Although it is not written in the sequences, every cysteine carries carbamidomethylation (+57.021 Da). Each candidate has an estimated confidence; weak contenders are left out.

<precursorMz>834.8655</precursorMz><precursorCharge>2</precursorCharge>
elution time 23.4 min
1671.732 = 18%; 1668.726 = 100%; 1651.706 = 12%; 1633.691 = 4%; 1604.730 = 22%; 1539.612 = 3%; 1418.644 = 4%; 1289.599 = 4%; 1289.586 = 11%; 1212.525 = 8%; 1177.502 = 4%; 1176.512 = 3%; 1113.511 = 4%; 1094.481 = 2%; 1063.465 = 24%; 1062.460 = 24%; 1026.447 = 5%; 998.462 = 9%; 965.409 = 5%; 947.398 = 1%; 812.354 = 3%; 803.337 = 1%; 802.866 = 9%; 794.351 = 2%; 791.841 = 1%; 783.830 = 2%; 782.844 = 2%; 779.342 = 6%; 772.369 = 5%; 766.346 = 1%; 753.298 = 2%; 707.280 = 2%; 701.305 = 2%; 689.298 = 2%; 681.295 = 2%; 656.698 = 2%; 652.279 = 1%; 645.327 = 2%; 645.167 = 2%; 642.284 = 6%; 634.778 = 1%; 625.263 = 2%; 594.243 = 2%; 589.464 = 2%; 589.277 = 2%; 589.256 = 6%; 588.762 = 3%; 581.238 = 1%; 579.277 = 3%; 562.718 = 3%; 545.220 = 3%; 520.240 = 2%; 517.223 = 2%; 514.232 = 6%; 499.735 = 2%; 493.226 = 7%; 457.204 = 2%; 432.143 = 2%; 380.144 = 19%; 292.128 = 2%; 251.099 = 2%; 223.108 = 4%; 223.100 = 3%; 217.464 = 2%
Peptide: SYELNPEGHQGM(ox)YK
Match confidence: 99%
Mass error: -5.1 ppm
Matched intensity: 66%
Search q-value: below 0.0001
Peak identities: 1668.726: precursor | 1063.465: y9 M+1 | 1062.460: y9 | 380.144: b3 | 998.462: y9-CH4SO | 802.866: precursor-CH4SO^2+ | 1212.525: b11 | 493.226: b4 | 589.256: b5-H2O | 779.342: y6 | 642.284: y5 | 514.232: y4 | 965.409: y8 | 772.369: y7-CH4SO | 1418.644: y12 | 223.108: a2 | 1289.599: y11 | 1176.512: y10 | 588.762: y10^2+ | 753.298: b13-NH3^2+ | 457.204: y3 | 251.099: b2 | 701.305: y12-NH3^2+ | 625.263: y5-NH3 | 520.240: internal YELN | 782.844: y13-NH3^2+ | 947.398: y8-H2O

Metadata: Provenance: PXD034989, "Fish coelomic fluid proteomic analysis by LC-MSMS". Enzyme: trypsin. MS instrument: timsTOF Pro.